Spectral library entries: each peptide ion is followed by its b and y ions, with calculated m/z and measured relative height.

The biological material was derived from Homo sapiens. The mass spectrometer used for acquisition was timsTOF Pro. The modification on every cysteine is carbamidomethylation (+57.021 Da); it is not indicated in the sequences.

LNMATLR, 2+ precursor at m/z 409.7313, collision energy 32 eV
- 228.134,431 b2
- 288.203,688 y2
- 389.251,208 y3
- 460.288,470 y4
- 591.328,1000 y5
- 705.371,312 y6

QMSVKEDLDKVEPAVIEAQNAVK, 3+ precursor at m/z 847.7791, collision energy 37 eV
- 446.207,492 b4
- 559.320,647 y5
- 570.325,1000 y11++
- 630.357,517 y6
- 637.326,910 b11++
- 701.848,164 b12++
- 759.400,574 y7
- 818.371,524 b7
- 835.427,385 b15++
- 872.484,74 y8
- 956.490,877 b17++
- 971.552,508 y9
- 1056.038,459 b19++
- 1139.642,434 y11
- 1148.578,746 b21++
- 1174.577,426 b10
- 1198.112,803 b22++
- 1268.684,500 y12

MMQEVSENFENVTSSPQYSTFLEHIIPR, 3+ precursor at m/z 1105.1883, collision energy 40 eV
- 391.147,709 b3
- 520.189,555 b4
- 800.928,1000 y13++
- 835.332,709 b7
- 844.444,609 y14++
- 887.960,882 y15++
- 949.375,609 b8
- 1045.039,600 y18++